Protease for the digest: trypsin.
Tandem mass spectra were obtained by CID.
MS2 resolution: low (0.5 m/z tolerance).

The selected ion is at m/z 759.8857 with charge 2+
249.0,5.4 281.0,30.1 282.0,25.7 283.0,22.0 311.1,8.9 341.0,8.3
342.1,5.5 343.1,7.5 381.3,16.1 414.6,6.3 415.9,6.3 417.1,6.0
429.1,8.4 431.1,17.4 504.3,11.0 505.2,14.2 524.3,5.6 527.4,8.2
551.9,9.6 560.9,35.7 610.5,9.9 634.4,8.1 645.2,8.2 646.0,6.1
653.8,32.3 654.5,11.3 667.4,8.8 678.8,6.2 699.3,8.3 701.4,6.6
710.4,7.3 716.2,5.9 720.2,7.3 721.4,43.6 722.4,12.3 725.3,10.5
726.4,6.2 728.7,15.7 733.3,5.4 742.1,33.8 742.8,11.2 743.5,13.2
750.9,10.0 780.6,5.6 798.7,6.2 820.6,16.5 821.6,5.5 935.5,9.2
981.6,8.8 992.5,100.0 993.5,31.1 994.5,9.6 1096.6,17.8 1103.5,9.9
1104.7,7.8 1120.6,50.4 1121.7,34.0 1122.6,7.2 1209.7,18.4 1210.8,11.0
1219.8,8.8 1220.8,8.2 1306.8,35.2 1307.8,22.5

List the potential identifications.
VISVQGDVSTEEGAK (99%)

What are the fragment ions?
634.4 = y6 | 721.4 = y7 | 820.6 = y8 | 935.5 = y9 | 992.5 = y10 | 1120.6 = y11 | 560.9 = y11++ | 610.5 = y12++ | 1306.8 = y13 | 653.8 = y13++ | 710.4 = y14++ | 527.4 = b5 | 699.3 = b7 | 798.7 = b8 | 1103.5 = y11-NH3 | 551.9 = y11-H2O++ | 701.4 = y14-H2O++ | 381.3 = b4-H2O | 780.6 = b8-H2O | 750.9 = p-H2O++ | 722.4 = y7 13C | 821.6 = y8 13C | 993.5 = y10 13C | 1121.7 = y11 13C | 1307.8 = y13 13C

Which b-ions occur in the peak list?
b5, b7 and b8.